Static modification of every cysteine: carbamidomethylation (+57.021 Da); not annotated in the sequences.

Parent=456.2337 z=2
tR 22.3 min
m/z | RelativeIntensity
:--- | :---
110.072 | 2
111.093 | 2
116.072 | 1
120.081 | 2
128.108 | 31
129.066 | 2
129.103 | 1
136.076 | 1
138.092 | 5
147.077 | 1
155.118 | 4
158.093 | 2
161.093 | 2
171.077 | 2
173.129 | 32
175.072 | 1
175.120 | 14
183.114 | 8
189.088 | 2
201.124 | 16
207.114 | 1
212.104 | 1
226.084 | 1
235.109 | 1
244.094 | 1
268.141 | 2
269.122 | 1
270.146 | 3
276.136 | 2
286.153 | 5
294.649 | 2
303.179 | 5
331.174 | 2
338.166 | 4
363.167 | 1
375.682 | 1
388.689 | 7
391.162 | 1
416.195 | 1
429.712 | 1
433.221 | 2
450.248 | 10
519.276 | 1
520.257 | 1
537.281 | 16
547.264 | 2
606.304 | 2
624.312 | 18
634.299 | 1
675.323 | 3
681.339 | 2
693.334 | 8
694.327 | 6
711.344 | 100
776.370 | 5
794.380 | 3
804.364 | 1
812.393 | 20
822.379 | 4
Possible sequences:
* VTSSSFQR (0.99)
Modified residues: none | Molecular formula: C38H62N12O14 | Calculated monoisotopic mass: 910.4508 Da | Precursor error: +2.2 ppm | Explained intensity: 74% | Protein match: TNF receptor-associated factor 2 (TRAF2, Q12933) | Measured neutral mass: 910.453 Da | Order taken from the database: none
Fragment assignments: 711.344 y6, 173.129 a2, 812.393 y7, 624.312 y5, 537.281 y4, 201.124 b2, 175.120 y1, 450.248 y3, 693.334 y6-H2O, 183.114 b2-H2O, 286.153 y2-NH3, 303.179 y2, 270.146 b3-H2O, 794.380 y7-H2O, 120.081 immonium F, 171.077 internal TS-H2O, 158.093 y1-NH3, 276.136 internal FQ, 189.088 internal TS, 161.093 internal TS-CO, 433.221 y3-NH3, 606.304 y5-H2O, 520.257 y4-NH3, 363.167 internal SFQ, 207.114 internal SF-CO, 235.109 internal SF, 175.072 internal SS, 147.077 internal SS-CO

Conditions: Material from Homo sapiens was analysed. Method used for fragmentation: HCD.